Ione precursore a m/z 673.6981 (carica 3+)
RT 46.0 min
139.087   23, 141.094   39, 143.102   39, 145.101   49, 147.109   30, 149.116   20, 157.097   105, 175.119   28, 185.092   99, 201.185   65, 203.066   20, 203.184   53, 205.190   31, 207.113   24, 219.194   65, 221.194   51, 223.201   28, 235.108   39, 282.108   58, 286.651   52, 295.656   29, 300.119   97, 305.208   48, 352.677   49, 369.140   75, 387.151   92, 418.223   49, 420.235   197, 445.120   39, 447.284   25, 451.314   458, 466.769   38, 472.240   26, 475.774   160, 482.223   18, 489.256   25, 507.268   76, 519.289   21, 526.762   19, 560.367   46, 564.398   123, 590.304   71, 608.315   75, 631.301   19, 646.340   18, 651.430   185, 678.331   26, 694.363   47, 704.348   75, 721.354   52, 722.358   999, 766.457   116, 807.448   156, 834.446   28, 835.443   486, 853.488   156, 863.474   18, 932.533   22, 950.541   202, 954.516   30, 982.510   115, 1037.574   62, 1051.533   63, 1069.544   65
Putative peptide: (itraq8)-DSTNIFSPSDSLK(itraq8) [0.99]
PTMs: an iTRAQ 8-plex tag on the N-terminus and an iTRAQ 8-plex tag on K13
Calculated mass: 2018.0782 Da
Precursor error: -2.8 ppm
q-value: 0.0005
Protein match: Ataxin-10 (Atxn10, Q9ER24)
Residues: 346-358
Order not shown by the fragments: none
Assigned peaks: 451.314 -> y1 +K(itraq8), 564.398 -> y2 +L, 651.430 -> y3 +S, 766.457 -> y4 +D, 853.488 -> y5 +S, 950.541 -> y6 +P, 475.774 -> y6(2+), 1037.574 -> y7 +S, 519.289 -> y7(2+), 420.235 -> b1 +(itraq8)-D, 507.268 -> b2 +S, 608.315 -> b3 +T, 722.358 -> b4 +N, 835.443 -> b5 +I, 982.510 -> b6 +F, 1069.544 -> b7 +S, 932.533 -> y6-H2O, 466.769 -> y6-H2O(2+), 489.256 -> b2-H2O, 590.304 -> b3-H2O, 704.348 -> b4-H2O, 1051.533 -> b7-H2O, 694.363 -> a4, 807.448 -> a5, 954.516 -> a6, 157.097 -> int(SP-CO), 185.092 -> int(SP), 203.066 -> int(SD), 207.113 -> int(FS-CO), 235.108 -> int(FS), 282.108 -> int(PSD-H2O), 300.119 -> int(PSD), 387.151 -> int(SPSD), 305.208 -> intact tag

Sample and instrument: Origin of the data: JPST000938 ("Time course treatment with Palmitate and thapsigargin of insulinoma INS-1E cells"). The biological source of the sample is Rattus rattus. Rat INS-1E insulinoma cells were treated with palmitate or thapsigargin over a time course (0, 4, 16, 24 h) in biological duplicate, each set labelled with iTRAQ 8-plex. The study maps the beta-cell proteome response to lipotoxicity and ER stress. Conditions of this sample: material: INS-1E insulinoma cells; strain: INS-1E. The proteins underwent trypsin digestion. MS/MS on LTQ Orbitrap Velos, fragmentation by HCD.